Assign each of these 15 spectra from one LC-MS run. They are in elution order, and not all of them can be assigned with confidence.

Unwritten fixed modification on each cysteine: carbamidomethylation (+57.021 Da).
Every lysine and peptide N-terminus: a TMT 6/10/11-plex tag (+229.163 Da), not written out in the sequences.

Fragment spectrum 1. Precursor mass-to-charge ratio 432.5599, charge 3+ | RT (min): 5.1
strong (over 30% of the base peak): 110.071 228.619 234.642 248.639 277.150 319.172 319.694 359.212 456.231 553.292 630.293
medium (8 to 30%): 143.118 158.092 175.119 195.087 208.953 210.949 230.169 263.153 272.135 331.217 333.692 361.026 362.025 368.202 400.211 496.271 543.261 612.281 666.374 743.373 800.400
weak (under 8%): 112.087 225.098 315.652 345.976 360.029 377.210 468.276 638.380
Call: EHGLSSHGSR
How sure: 99%
Precursor neutral mass: 1294.658 Da; Order not shown by the fragments: G8-S9
Ion assignments:
y1 +R: 175.119
y3 +GS: 319.172
y4 +H: 456.231
y4++: 228.619
y5 +S: 543.261
y5++: 272.135
y6 +S: 630.293
y6++: 315.652
y7 +L: 743.373
y8 +G: 800.400
b1 +E: 359.212
b2 +H: 496.271
b2++: 248.639
b3 +G: 553.292
b3++: 277.150
b4 +L: 666.374
b4++: 333.692
b5++ +S: 377.210
y1-NH3: 158.092
y6-H2O: 612.281
b5-H2O++: 368.202
a1: 331.217
a2: 468.276
a4: 638.380
int HG: 195.087
int SH: 225.098
H immonium: 110.071
R-NH3 immonium: 112.087
intact tag: 230.169

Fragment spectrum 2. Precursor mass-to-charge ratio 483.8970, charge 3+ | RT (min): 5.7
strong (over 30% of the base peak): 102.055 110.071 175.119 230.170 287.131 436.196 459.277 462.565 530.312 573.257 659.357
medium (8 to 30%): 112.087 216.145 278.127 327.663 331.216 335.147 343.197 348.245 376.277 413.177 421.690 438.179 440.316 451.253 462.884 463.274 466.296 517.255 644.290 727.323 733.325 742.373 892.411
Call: TQAEM(ox)AHTCR
How sure: 99%
Source protein: Oxysterol-binding protein (OSBP2, A0A8V0WZV1); Precursor neutral mass: 1448.669 Da; Order not shown by the fragments: none
Ion assignments:
y1 +R: 175.119
y2 +C: 335.147
y3 +T: 436.196
y4 +H: 573.257
y4++: 287.131
y5 +A: 644.290
b1 +T: 331.216
b2 +Q: 459.277
b3 +A: 530.312
b4 +E: 659.357
y4-H2O++: 278.127
prec-CH4SO+++: 462.565
E immonium: 102.055
H immonium: 110.071
R-NH3 immonium: 112.087
intact tag: 230.170

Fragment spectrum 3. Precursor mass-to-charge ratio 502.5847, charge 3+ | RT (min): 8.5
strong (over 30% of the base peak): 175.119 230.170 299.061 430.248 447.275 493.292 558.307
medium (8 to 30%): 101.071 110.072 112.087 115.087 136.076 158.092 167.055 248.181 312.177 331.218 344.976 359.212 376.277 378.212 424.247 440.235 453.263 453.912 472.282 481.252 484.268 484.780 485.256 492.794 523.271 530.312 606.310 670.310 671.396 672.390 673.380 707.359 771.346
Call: EAQITM(ox)M(ox)QHR
How sure: 99%
Precursor neutral mass: 1504.732 Da; Order not shown by the fragments: T5-M7
Ion assignments:
y1 +R: 175.119
y2 +H: 312.177
y3 +Q: 440.235
b1 +E: 359.212
b2 +A: 430.248
b3 +Q: 558.307
b4 +I: 671.396
y1-NH3: 158.092
y4-CH4SO: 523.271
y5-CH4SO: 670.310
a1: 331.218
a3: 530.312
prec-CH4SO+++: 481.252
Q immonium: 101.071
H immonium: 110.072
R-NH3 immonium: 112.087
intact tag: 230.170

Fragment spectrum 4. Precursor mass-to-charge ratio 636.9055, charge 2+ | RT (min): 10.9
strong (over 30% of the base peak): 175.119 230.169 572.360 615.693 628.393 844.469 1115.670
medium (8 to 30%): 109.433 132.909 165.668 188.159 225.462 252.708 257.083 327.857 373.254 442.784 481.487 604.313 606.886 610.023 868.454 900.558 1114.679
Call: KSPEVVR
How sure: 80%
Precursor neutral mass: 1271.796 Da
Ion assignments:
y1 +R: 175.119
y3 +VV: 373.254
b4: 900.558
prec-NH3++: 628.393
intact tag: 230.169

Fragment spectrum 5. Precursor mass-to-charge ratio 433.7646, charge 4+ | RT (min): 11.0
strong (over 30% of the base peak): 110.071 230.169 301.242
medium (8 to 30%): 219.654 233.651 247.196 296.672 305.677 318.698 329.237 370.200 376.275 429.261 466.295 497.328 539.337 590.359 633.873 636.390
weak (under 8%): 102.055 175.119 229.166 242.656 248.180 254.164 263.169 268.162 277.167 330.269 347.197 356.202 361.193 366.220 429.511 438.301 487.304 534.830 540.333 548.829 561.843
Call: VHSGEKPYK
How sure: 99%
Source protein: ZFP64 zinc finger protein (ZFP64, A0A8V0YRV7); Precursor neutral mass: 1731.029 Da; Order not shown by the fragments: none
Ion assignments:
y1 +K: 376.275
y2 +Y: 539.337
y3 +P: 636.390
y3++: 318.698
y4++ +K: 497.328
y5++ +E: 561.843
y6++ +G: 590.359
y7++ +S: 633.873
b1 +V: 329.237
b2 +H: 466.295
b2++: 233.651
b3++ +S: 277.167
b4++ +G: 305.677
b5++ +E: 370.200
b6++ +K: 548.829
b6+++: 366.220
b3-H2O++: 268.162
b4-H2O++: 296.672
b5-H2O++: 361.193
a1: 301.242
a2: 438.301
prec-H2O++++: 429.261
prec-NH3++++: 429.511
int EK: 487.304
E immonium: 102.055
H immonium: 110.071
intact tag: 230.169

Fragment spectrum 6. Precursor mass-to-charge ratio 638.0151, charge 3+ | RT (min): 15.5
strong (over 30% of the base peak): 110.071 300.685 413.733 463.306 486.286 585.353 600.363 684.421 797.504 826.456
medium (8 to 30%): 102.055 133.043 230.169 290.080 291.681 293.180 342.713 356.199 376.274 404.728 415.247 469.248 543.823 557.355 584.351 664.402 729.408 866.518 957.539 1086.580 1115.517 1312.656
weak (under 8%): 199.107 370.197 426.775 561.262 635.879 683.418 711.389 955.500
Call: GQAVVICEPEHSK
How sure: 99%
Precursor neutral mass: 1911.023 Da; Order not shown by the fragments: G1-Q2
Ion assignments:
y1 +K: 376.274
y2 +S: 463.306
y3 +H: 600.363
y3++: 300.685
y4 +E: 729.408
y5 +P: 826.456
y5++: 413.733
y6 +E: 955.500
b2 +GQ: 415.247
b3 +A: 486.286
b4 +V: 585.353
b5 +V: 684.421
b6 +I: 797.504
b7 +C: 957.539
b8 +E: 1086.580
y3-H2O++: 291.681
y4-H2O: 711.389
y4-H2O++: 356.199
y5-H2O++: 404.728
y6-H2O++: 469.248
a4: 557.355
int CE: 290.080
E immonium: 102.055
H immonium: 110.071
C(cam) immonium: 133.043
intact tag: 230.169

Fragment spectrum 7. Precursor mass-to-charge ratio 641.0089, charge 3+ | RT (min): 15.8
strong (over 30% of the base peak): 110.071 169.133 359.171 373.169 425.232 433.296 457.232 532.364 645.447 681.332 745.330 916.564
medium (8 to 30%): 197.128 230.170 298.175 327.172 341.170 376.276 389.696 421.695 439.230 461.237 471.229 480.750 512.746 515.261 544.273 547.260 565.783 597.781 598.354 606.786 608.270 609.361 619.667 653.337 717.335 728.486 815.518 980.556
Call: ACM(ox)HPVTSM(ox)LVGK
How sure: 99%
Precursor neutral mass: 1920.005 Da; Order not shown by the fragments: A1-C2, T7-M9
Ion assignments:
y1 +K: 376.276
y2 +G: 433.296
y3 +V: 532.364
y4 +L: 645.447
y7 +TSM(ox): 980.556
b2 +AC: 461.237
b3 +M(ox): 608.270
b4 +H: 745.330
b4++: 373.169
b5++ +P: 421.695
b6++ +V: 471.229
y5-CH4SO: 728.486
y6-CH4SO: 815.518
y7-CH4SO: 916.564
b3-CH4SO: 544.273
b4-CH4SO: 681.332
b7-H2O++: 512.746
a4: 717.335
int PV-CO: 169.133
int PV: 197.128
int PVT: 298.175
H immonium: 110.071
intact tag: 230.170

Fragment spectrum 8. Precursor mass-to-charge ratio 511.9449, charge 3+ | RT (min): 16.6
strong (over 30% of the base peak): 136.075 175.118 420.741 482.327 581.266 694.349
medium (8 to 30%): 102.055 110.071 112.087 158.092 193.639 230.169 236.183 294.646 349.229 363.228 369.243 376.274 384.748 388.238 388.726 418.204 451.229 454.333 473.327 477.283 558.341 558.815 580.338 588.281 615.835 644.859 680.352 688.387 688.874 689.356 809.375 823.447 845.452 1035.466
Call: RLPEDLYNER
How sure: 99%
Precursor neutral mass: 1532.813 Da; Order not shown by the fragments: P3-E4
Ion assignments:
y1 +R: 175.118
y3 +NE: 418.204
y4 +Y: 581.266
y5 +L: 694.349
y6 +D: 809.375
y8 +PE: 1035.466
b1++ +R: 193.639
b4++ +LPE: 363.228
b5++ +D: 420.741
b6++ +L: 477.283
b7++ +Y: 558.815
b8++ +N: 615.835
b9++ +E: 680.352
y1-NH3: 158.092
b2-NH3: 482.327
b5-NH3: 823.447
E immonium: 102.055
R-NH3 immonium: 112.087
Y immonium: 136.075
intact tag: 230.169

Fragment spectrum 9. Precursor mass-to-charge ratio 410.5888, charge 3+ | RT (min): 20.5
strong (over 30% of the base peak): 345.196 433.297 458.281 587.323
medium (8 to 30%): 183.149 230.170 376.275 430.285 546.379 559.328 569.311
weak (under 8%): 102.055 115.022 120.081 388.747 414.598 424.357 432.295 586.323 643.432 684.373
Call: DLEPIGK
How sure: 99%
Source protein: Programmed cell death 6-interacting protein (PDCD6IP, Q5ZJ70); Precursor neutral mass: 1228.745 Da; Order not shown by the fragments: none
Ion assignments:
y1 +K: 376.275
y2 +G: 433.297
y3 +I: 546.379
y4 +P: 643.432
b1 +D: 345.196
b2 +L: 458.281
b3 +E: 587.323
b4 +P: 684.373
b3-H2O: 569.311
a2: 430.285
a3: 559.328
E immonium: 102.055
intact tag: 230.170

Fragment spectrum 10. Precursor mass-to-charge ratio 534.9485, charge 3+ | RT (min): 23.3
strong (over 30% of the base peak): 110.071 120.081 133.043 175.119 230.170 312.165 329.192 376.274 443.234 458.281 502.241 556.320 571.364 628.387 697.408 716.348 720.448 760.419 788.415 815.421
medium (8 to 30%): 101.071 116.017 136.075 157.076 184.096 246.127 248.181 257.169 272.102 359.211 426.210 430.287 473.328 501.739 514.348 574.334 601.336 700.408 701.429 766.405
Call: EVLGCVCINPGR
How sure: 99%
Source protein: DNA polymerase alpha subunit B (POLA2, A0A8V0XAW7); Precursor neutral mass: 1601.824 Da; Order not shown by the fragments: P10-G11
Ion assignments:
y1 +R: 175.119
y3 +PG: 329.192
y4 +N: 443.234
y5 +I: 556.320
y6 +C: 716.348
y7 +V: 815.421
b1 +E: 359.211
b2 +V: 458.281
b3 +L: 571.364
b4 +G: 628.387
b5 +C: 788.415
y3-NH3: 312.165
y4-NH3: 426.210
a2: 430.287
a5: 760.419
C(cam) immonium: 133.043
intact tag: 230.170

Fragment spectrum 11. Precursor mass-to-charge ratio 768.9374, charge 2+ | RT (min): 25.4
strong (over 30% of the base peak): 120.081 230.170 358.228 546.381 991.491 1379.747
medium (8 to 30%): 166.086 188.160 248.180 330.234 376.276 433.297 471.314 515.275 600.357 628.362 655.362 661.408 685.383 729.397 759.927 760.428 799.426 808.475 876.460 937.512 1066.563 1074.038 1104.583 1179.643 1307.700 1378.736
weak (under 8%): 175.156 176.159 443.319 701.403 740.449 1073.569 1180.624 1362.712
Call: QIEEFDLGK
How sure: 99%
Source protein: Small ribosomal subunit protein uS9m (MRPS9, A0A8V0YCQ0); Precursor neutral mass: 1535.860 Da; Order not shown by the fragments: none
Ion assignments:
y1 +K: 376.276
y2 +G: 433.297
y3 +L: 546.381
y4 +D: 661.408
y5 +F: 808.475
y6 +E: 937.512
y7 +E: 1066.563
y8 +I: 1179.643
b1 +Q: 358.228
b2 +I: 471.314
b3 +E: 600.357
b4 +E: 729.397
b5 +F: 876.460
b6 +D: 991.491
b7 +L: 1104.583
a1: 330.234
a2: 443.319
a4: 701.403
prec-H2O++: 759.927
prec-NH3++: 760.428
F immonium: 120.081
intact tag: 230.170

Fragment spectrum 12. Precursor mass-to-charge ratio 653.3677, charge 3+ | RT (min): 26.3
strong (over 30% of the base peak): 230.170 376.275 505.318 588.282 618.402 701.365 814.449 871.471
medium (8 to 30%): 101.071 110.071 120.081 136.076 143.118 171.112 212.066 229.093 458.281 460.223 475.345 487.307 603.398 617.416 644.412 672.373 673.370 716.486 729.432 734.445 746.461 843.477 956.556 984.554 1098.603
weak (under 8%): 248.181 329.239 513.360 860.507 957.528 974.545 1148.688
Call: DDQILGLNNQLEK
How sure: 99%
Source protein: TBC1 domain family member 2B (TBC1D2B, A0A8V0ZS67); Precursor neutral mass: 1957.081 Da; Order not shown by the fragments: D1-D2
Ion assignments:
y1 +K: 376.275
y2 +E: 505.318
y3 +L: 618.402
y4 +Q: 746.461
y5 +N: 860.507
y6 +N: 974.545
b2 +DD: 460.223
b3 +Q: 588.282
b4 +I: 701.365
b5 +L: 814.449
b6 +G: 871.471
b7 +L: 984.554
b8 +N: 1098.603
y2-H2O: 487.307
y4-NH3: 729.432
y5-NH3: 843.477
a4: 673.370
a7: 956.556
int LG-CO: 143.118
int LG: 171.112
int NN: 229.093
Q immonium: 101.071
intact tag: 230.170

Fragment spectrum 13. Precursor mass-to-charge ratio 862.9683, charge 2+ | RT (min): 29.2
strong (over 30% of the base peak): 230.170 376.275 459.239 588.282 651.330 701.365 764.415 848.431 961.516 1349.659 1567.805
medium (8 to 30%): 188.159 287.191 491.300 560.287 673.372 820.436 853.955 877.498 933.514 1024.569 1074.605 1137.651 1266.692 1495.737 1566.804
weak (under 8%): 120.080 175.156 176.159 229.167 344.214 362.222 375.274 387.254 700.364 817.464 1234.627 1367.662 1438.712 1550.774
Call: GGDEIFLLCDK
How sure: 70%
Not ruled out: GGDEIFILCDK (30%)
Mass alone cannot separate the I and L versions.
Precursor neutral mass: 1723.922 Da
Ion assignments for the leading candidate:
y1 +K: 376.275
y2 +D: 491.300
y3 +C: 651.330
y4 +L: 764.415
y5 +L: 877.498
y6 +F: 1024.569
y7 +I: 1137.651
y8 +E: 1266.692
b1 +G: 287.191
b2 +G: 344.214
b3 +D: 459.239
b4 +E: 588.282
b5 +I: 701.365
b6 +F: 848.431
b7 +L: 961.516
b8 +L: 1074.605
b9 +C: 1234.627
b10 +D: 1349.659
a4: 560.287
a5: 673.372
a6: 820.436
prec-H2O++: 853.955
F immonium: 120.080
intact tag: 230.170

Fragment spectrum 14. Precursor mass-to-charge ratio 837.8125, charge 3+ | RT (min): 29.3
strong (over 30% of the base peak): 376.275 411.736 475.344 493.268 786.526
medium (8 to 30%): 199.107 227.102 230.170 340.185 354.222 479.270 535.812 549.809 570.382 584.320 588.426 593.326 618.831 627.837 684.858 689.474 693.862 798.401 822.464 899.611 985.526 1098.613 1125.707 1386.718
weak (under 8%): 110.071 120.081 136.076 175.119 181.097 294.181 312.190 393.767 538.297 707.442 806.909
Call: LGLGHDYISSNPELPTLVK
How sure: 99%
Source protein: Abhydrolase domain containing 12B (ABHD12B, A0A8V0ZB68); Precursor neutral mass: 2510.416 Da; Order not shown by the fragments: L1-G4, S10-N11, P12-E13
Ion assignments:
y1 +K: 376.275
y2 +V: 475.344
y3 +L: 588.426
y4 +T: 689.474
y5 +P: 786.526
y5++: 393.767
y6 +L: 899.611
y8 +PE: 1125.707
b4: 570.382
b5 +H: 707.442
b5++: 354.222
b6 +D: 822.464
b6++: 411.736
b7 +Y: 985.526
b7++: 493.268
b8 +I: 1098.613
b8++: 549.809
b9++ +S: 593.326
b11 +SN: 1386.718
b11++: 693.862
b13++ +PE: 806.909
b9-H2O++: 584.320
b10-H2O++: 627.837
b11-H2O++: 684.858
b13-NH3++: 798.401
int PT-H2O: 181.097
int PT: 199.107
int PE: 227.102
int LPT-H2O: 294.181
int LPT: 312.190
int PEL: 340.185
H immonium: 110.071
Y immonium: 136.076
intact tag: 230.170

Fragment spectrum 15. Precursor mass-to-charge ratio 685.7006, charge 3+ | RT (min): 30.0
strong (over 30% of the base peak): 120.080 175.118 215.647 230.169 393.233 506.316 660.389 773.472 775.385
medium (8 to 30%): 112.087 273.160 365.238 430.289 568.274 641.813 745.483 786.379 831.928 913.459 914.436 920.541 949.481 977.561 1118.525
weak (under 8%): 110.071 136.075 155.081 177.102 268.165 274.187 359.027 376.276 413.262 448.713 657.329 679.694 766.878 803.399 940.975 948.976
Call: YLPGLFGFQEEDVRR
How sure: 99%
Source protein: microsomal epoxide hydrolase (EPHX1, A0A8V0Z0Q9); Precursor neutral mass: 2054.080 Da; Order not shown by the fragments: P3-G4, F8-Q9, V13-R14
Ion assignments:
y1 +R: 175.118
y3 +VR: 430.289
y3++: 215.647
y4++ +D: 273.160
y6 +EE: 803.399
y9++ +GFQ: 568.274
y10++ +F: 641.813
y13++ +PGL: 775.385
y14++ +L: 831.928
b1 +Y: 393.233
b2 +L: 506.316
b4 +PG: 660.389
b5 +L: 773.472
b6 +F: 920.541
b7 +G: 977.561
b14++: 940.975
y3-NH3: 413.262
y5-NH3: 657.329
y6-NH3: 786.379
y7-NH3: 914.436
y9-NH3: 1118.525
y13-NH3++: 766.878
a1: 365.238
a5: 745.483
prec-H2O+++: 679.694
int PG: 155.081
int LPG: 268.165
R-NH3 immonium: 112.087
F immonium: 120.080
Y immonium: 136.075
intact tag: 230.169

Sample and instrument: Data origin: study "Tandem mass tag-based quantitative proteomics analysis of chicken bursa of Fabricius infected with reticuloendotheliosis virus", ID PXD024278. Organism: Gallus gallus. Sample details: strain: specific-pathogen-free chicken; material: bursa of Fabricius; fraction: 8. enzyme=trypsin. Run on Q Exactive Plus, fragmented with HCD.